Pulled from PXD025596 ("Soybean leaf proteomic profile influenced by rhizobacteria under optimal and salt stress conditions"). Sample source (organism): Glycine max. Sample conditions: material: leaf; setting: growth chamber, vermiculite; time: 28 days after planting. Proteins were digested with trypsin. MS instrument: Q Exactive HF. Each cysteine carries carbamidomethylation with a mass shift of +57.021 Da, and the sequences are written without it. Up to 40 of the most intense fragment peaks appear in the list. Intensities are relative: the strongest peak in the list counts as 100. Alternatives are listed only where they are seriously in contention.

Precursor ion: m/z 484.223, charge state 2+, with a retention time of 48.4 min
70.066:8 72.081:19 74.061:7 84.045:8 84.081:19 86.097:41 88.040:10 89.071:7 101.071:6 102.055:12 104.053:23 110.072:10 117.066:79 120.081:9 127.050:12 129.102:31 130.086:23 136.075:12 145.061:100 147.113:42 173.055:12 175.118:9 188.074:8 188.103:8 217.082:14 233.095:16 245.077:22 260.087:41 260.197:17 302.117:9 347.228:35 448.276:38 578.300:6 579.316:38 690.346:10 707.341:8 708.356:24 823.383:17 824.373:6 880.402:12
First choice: SGDEMTSLK
Chance of being right: 99%
Could also be: n/a
Modified residues: none | Calculated monoisotopic mass: 966.4328 Da | Intensity explained: 85% | Bond coverage: 8 of 8 | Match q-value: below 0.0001 | Measured neutral mass: 966.431 Da
Peaks accounted for:
147.113 y1
260.197 y2
347.228 y3
448.276 y4
579.316 y5
708.356 y6
823.383 y7
880.402 y8
145.061 b2
260.087 b3
129.102 y1-H2O
130.086 y1-NH3
690.346 y6-H2O
127.050 b2-H2O
117.066 a2
173.055 internal-GD
217.082 internal-DE-CO
233.095 internal-MT
245.077 internal-DE
74.061 immonium T
84.045 immonium E-H2O
84.081 immonium K-NH3
86.097 immonium L/I
88.040 immonium D
102.055 immonium E
104.053 immonium M